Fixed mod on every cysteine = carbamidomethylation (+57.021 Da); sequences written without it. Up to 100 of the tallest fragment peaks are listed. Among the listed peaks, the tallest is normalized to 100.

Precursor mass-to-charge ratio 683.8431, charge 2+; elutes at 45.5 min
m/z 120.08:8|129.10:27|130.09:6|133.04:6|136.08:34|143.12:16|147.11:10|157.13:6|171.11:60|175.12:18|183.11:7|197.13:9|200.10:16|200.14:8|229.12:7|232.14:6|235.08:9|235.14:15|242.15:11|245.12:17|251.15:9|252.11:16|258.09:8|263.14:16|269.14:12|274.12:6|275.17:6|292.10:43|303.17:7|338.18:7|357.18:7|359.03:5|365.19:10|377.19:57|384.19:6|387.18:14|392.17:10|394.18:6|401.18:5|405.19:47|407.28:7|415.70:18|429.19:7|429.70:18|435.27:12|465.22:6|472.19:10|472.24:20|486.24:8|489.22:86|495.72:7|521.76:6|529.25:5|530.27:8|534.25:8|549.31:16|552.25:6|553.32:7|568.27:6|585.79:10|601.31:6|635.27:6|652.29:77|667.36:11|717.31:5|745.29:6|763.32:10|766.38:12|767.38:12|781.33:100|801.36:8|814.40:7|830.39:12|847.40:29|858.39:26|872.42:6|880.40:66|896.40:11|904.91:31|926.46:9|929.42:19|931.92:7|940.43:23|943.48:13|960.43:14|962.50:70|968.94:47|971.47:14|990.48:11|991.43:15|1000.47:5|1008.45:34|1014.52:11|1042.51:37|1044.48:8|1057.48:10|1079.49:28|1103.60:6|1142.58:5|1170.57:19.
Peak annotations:
m/z 147.11: y1 +K
m/z 394.18: y3 +SC
m/z 552.25: y5 +GT
m/z 766.38: y7 +LT
m/z 962.50: y9 +PV
m/z 235.08: b2 +HN(-17.03)
m/z 292.10: b3 +G
m/z 405.19: b4 +I
m/z 601.31: b6 +PV
m/z 129.10: y1-H2O
m/z 130.09: y1-NH3
m/z 377.19: a4
m/z 133.04: immonium C(cam)
Top candidate: HN(-17.03)GIPVLTGTSCK, 35%
Neutral mass: 1365.672 Da

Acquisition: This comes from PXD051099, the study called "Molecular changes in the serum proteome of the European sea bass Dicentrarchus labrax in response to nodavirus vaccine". The sample material stems from Dicentrarchus labrax. The sample: material: blood serum. Protein cleavage by trypsin. Spectra from Orbitrap Exploris 480.